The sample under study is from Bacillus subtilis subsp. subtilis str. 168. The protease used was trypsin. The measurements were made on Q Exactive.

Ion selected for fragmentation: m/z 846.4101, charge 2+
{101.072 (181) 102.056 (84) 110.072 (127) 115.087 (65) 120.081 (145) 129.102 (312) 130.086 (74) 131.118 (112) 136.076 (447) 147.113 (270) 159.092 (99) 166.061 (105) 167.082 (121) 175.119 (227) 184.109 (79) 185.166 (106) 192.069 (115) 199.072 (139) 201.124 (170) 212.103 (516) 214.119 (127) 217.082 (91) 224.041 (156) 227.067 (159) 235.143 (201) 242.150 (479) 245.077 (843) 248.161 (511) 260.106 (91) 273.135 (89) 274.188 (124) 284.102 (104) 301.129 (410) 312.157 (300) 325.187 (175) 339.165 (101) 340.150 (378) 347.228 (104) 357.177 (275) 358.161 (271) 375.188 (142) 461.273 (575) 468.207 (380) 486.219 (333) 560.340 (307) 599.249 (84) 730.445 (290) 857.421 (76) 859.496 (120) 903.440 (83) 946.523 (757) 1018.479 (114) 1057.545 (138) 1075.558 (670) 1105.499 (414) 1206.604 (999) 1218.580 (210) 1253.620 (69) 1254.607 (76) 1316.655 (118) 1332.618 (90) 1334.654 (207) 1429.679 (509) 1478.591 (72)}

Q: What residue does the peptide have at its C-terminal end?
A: Lysine (K).

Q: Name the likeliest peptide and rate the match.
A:
1. EDLQMESEGIVNVTK - 0.99

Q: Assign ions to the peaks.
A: {"y1": 147.113, "y2": 248.161, "y3": 347.228, "y4": 461.273, "y5": 560.340, "y7": 730.445, "y8": 859.496, "y9": 946.523, "y10": 1075.558, "y11": 1206.604, "y12": 1334.654, "b2": 245.077, "b3": 358.161, "b4": 486.219, "y1-H2O": 129.102, "y1-NH3": 130.086, "y10-H2O": 1057.545, "y12-H2O": 1316.655, "b2-H2O": 227.067, "b3-H2O": 340.150, "b4-H2O": 468.207, "b5-H2O": 599.249, "a1": 102.056, "a2": 217.082, "int. VT": 201.124, "int. VN": 214.119, "int. LQ": 242.150, "int. QM": 260.106, "int. DLQ": 357.177, "imm Q": 101.072}

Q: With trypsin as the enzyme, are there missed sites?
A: It has none.

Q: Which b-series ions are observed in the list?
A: b2, b3 and b4.

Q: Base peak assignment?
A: The annotation at m/z 1206.604 is y11, which stands for the last 11 residues (MESEGIVNVTK), charge 1+.